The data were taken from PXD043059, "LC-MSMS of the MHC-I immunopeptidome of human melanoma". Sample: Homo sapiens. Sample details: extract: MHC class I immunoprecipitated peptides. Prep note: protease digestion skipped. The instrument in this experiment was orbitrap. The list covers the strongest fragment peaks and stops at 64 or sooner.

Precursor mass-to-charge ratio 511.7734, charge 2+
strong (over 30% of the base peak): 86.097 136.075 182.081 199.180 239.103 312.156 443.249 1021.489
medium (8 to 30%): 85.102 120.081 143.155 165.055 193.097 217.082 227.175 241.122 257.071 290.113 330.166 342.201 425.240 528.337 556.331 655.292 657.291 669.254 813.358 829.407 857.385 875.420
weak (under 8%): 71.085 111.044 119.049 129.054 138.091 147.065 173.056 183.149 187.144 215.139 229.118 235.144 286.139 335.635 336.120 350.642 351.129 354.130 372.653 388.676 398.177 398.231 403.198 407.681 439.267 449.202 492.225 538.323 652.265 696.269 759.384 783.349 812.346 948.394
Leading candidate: LIDTLLDGY
Probability: 99%
Mods: none
Chemical formula: C47H75N9O16
Matched intensity: 58%
Backbone bonds with an ion: 7 of 8
From protein: Protein C1orf43 (C1orf43, Q9BWL3)
Position in protein: 153-161
Organism: Homo sapiens
Precursor neutral mass: 1021.532 Da
Peak assignments: {"y1+": 182.081, "y2+": 239.103, "y3+": 354.130, "b2+": 227.175, "b3+": 342.201, "b4+": 443.249, "b5+": 556.331, "y3-H2O+": 336.120, "y4-H2O+": 449.202, "b4-H2O+": 425.240, "b5-H2O+": 538.323, "a2+": 199.180, "a5+": 528.337, "internal DG": 173.056, "internal TL-CO": 187.144, "internal TL": 215.139, "internal DT": 217.082, "internal ID": 229.118, "internal LDG": 286.139, "internal IDT-H2O": 312.156, "internal IDT": 330.166, "imm L/I": 86.097, "imm Y": 136.075}